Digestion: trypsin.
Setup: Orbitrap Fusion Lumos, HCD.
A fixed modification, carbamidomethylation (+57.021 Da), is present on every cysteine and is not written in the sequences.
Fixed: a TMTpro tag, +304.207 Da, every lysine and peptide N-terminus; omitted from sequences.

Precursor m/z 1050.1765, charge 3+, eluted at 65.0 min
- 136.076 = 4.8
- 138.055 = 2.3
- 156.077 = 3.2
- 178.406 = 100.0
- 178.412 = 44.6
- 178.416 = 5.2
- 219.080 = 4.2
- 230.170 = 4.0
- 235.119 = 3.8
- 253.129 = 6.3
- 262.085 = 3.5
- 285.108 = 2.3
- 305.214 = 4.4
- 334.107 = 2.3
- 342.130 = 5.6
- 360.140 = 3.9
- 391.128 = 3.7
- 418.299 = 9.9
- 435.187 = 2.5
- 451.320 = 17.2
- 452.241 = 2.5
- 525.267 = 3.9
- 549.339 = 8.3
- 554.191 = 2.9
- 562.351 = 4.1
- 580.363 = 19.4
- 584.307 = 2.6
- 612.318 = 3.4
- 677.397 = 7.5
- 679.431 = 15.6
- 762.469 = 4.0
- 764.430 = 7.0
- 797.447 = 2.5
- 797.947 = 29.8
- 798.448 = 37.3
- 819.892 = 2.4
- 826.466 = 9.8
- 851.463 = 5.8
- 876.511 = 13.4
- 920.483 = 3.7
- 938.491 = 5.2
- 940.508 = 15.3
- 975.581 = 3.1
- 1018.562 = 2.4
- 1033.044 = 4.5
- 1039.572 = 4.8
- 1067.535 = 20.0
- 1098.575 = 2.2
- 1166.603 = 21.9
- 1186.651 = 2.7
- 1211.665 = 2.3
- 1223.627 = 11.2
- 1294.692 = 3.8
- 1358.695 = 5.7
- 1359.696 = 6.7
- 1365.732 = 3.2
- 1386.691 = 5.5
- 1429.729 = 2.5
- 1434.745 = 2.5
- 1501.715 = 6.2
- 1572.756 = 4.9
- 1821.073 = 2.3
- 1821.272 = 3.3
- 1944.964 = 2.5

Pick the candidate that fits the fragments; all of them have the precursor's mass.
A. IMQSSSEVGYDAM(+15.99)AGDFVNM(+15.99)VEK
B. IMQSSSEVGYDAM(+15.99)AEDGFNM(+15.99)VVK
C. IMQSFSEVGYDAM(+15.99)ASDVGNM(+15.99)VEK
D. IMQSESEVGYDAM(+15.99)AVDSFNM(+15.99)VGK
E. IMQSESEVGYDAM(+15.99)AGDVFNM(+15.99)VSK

The answer is A, IMQSSSEVGYDAM(+15.99)AGDFVNM(+15.99)VEK. Matched b and y ions per candidate: 21 for A, 15 for B, 9 for C, 5 for D and 5 for E.

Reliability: very high
Annotation: 136.076 -> imm Y, 305.214 -> whole tag, 334.107 -> internal-DAM(+15.99), 391.128 -> internal-M(+15.99)AGD, 418.299 -> b1, 435.187 -> internal-VGYD, 451.320 -> y1, 549.339 -> b2, 562.351 -> y2-H2O, 580.363 -> y2, 677.397 -> b3, 679.431 -> y3, 762.469 -> y4-CH4SO, 764.430 -> b4, 826.466 -> y4, 851.463 -> b5, 876.511 -> y5-CH4SO, 920.483 -> b6-H2O, 938.491 -> b6, 940.508 -> y5, 975.581 -> y6-CH4SO, 1039.572 -> y6, 1067.535 -> b7, 1166.603 -> b8, 1186.651 -> y7, 1223.627 -> b9, 1294.692 -> y9-CH4SO, 1358.695 -> y9, 1359.696 -> y9 isotope, 1365.732 -> y10-CH4SO, 1386.691 -> b10, 1429.729 -> y10, 1501.715 -> b11, 1572.756 -> b12